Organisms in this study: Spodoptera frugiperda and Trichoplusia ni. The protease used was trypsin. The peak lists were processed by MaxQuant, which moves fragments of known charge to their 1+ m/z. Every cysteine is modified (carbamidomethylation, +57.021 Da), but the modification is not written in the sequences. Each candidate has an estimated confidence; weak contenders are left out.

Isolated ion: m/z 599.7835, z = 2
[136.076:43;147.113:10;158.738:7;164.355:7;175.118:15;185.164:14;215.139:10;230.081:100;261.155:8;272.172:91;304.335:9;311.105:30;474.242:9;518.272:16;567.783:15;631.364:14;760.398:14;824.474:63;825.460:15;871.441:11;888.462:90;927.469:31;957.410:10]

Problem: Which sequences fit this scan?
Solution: YM[Oxidation]QELVM[Oxidation]PR
How sure: 99%

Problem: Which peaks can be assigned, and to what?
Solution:
175.12  y1
272.17  y2
518.27  y4
631.36  y5
760.40  y6
888.46  y7
311.11  b2
871.44  y7-NH3
567.78  prec-CH4SO++
136.08  immonium Y

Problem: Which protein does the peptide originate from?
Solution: Ras GTPase-activating protein 1 (LOC118274279, A0A2H1VH02, Spodoptera frugiperda), residues 601 to 609; the same sequence is also encoded elsewhere (other genes: 2).

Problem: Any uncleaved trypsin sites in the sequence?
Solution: Missed cleavages: none.

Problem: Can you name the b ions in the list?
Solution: b2.